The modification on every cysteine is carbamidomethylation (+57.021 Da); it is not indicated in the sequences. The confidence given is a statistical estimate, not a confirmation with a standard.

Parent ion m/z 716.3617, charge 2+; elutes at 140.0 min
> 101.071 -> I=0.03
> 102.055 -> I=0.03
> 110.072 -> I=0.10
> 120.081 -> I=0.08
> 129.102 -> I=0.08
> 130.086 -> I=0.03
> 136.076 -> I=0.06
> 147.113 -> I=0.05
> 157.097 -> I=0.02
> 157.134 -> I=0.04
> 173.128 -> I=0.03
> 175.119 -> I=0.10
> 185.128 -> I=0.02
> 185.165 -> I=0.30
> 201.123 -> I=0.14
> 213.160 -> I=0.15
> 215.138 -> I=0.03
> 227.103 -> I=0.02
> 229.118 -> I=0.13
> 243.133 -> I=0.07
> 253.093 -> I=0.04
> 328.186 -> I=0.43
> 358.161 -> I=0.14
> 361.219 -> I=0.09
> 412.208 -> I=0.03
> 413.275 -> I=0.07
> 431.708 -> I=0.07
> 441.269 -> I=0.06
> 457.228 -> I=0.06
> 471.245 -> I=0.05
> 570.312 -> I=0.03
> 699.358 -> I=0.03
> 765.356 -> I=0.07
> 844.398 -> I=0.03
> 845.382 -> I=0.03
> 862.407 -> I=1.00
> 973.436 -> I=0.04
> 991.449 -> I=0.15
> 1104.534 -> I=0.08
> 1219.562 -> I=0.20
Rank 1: LVDLEPGTMDSVR
Probability correct: 99%
Modifications: none
Chemical formula: C60H102N16O22S
Monoisotopic mass: 1430.7075 Da
Precursor mass error: +0.9 ppm
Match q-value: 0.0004
Measured neutral mass: 1430.709 Da
Peptide ends: one end was not made by the enzyme
Residues the ladder does not order: L1-V2, G7-D10, S11-V12
Matched peaks: {"102.055": "imm(E)", "175.119": "y1", "185.165": "a2", "201.123": "DL-CO internal", "213.160": "b2", "215.138": "LE-CO internal", "227.103": "EP internal", "229.118": "DL internal", "243.133": "LE internal", "328.186": "b3", "358.161": "DLE internal", "361.219": "y3", "413.275": "a4", "431.708": "y8++", "441.269": "b4", "457.228": "VDLE internal", "570.312": "b5", "765.356": "y7", "844.398": "y8-H2O", "845.382": "y8-NH3", "862.407": "y8", "973.436": "y9-H2O", "991.449": "y9", "1104.534": "y10", "1219.562": "y11"}

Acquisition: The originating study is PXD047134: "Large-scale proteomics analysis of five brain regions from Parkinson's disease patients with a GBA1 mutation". The sample is from Homo sapiens. Experimental condition: material: brain tissue; clinical group: idiopathic Parkinson's disease. The protease here was trypsin. Instrument and fragmentation method: Q Exactive HF, HCD.